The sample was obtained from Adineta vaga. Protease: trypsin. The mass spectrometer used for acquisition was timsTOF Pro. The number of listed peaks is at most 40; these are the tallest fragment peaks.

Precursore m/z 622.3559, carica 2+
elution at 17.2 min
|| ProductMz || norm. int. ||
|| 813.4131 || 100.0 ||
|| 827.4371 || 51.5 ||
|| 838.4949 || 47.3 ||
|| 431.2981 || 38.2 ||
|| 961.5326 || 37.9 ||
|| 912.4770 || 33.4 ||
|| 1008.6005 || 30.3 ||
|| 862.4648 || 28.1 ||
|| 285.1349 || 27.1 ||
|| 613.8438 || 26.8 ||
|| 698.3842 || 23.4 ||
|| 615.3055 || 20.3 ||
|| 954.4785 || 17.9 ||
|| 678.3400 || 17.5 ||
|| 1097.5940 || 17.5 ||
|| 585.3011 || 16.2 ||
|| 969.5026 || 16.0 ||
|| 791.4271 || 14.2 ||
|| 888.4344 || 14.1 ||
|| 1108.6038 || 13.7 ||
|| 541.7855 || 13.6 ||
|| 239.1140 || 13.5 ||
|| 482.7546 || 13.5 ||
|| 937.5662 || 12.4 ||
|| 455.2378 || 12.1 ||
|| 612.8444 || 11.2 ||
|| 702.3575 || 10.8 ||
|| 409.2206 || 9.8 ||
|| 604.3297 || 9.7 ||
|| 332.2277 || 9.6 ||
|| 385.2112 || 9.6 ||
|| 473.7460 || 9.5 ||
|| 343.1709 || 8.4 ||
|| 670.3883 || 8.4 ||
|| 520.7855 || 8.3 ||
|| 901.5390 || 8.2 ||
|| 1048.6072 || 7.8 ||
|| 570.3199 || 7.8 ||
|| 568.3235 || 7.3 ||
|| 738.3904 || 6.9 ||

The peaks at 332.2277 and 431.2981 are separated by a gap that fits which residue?
Gap: 99.0704 | Match: valine (V) | Residue mass: 99.0684

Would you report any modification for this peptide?
No, none to report.

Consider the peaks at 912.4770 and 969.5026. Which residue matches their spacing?
A residue mass of 57.0215, that of glycine (G), matches the observed gap of 57.0256.

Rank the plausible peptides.
RADELIDVGKK, 0.99

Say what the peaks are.
332.2277 = y3, 431.2981 = y4, 901.5390 = y8, 343.1709 = b3, 585.3011 = b5, 698.3842 = b6, 813.4131 = b7, 912.4770 = b8, 969.5026 = b9, 1097.5940 = b10, 670.3883 = a6, 613.8438 = precursor-NH3²⁺, 385.2112 = int. IDVG

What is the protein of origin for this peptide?
Eukaryotic translation initiation factor 3 subunit A (JYZ213_LOCUS28081, A0A814XZI3, Adineta steineri), residues 12 to 22 (shared; other genes: 2).

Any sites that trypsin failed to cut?
Total missed: 2 (after R1 and K10).